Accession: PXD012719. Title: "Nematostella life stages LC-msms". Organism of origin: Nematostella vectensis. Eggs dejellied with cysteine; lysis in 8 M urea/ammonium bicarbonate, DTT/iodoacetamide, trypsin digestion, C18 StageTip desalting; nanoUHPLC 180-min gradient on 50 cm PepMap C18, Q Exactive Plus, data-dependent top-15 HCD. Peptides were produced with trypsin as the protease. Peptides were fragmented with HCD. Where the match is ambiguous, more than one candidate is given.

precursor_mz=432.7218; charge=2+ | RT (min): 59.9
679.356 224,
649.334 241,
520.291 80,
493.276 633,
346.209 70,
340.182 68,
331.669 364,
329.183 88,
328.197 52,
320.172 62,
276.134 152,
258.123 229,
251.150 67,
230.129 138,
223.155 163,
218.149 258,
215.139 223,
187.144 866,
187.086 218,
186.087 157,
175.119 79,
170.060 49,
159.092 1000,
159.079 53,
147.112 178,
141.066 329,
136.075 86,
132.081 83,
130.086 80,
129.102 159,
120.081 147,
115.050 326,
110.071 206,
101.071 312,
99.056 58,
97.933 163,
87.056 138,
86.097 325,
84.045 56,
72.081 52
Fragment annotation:
| m/z | ion |
|---|---|
| 84.045 | imm(Q-NH3) |
| 87.056 | a2 |
| 101.071 | imm(Q) |
| 115.050 | b2 |
| 120.081 | imm(F) |
| 129.102 | y1-H2O |
| 130.086 | y1-NH3 |
| 147.112 | y1 |
| 159.092 | imm(W) |
| 186.087 | b3 |
| 218.149 | y2 |
| 230.129 | AW-CO internal |
| 258.123 | AW internal |
| 276.134 | FQ internal |
| 328.197 | y3-H2O |
| 329.183 | y3-NH3 |
| 331.669 | y5-NH3^2 |
| 340.182 | y5^2 |
| 346.209 | y3 |
| 493.276 | y4 |
| 679.356 | y5 |
Best candidate: GGAWFQAK
Probability: 0.99
Modified residues: none | Chemical formula: C41H57N11O10 | Calculated monoisotopic mass: 863.4290 Da | Intensity explained: 59% | Backbone bonds with an ion: 6 of 7 | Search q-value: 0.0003 | Protein match: 3-keto-disaccharide hydrolase domain-containing protein (NEMVEDRAFT_v1g246689, A7SQ30) | Organism: Nematostella vectensis | Neutral mass: 863.429 Da | Order not fixed by the main ion series: none